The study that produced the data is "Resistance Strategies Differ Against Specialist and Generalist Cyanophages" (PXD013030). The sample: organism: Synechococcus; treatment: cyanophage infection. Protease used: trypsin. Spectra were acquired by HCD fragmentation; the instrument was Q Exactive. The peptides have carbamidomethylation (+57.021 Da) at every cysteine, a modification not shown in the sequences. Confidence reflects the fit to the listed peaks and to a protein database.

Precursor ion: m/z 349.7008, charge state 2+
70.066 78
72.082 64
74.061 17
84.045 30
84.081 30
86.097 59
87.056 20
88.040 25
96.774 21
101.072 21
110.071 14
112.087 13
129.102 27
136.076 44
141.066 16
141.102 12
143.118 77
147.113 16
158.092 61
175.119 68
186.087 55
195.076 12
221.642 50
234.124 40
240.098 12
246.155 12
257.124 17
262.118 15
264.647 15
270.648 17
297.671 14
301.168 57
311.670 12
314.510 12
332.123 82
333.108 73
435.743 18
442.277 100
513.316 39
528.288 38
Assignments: 175.119 [y1 +R] | 246.155 [y2 +A] | 442.277 [y4 +PV] | 221.642 [y4^2+] | 513.316 [y5 +A] | 186.087 [b2 +NA] | 257.124 [b3 +A] | 240.098 [b3-17] | 87.056 [a1] | 158.092 [a2] | 70.066 [imm(P)] | 72.082 [imm(V)] | 112.087 [imm(R-17)]
Putative peptide: NAAPVAR
Chance of being right: 0.80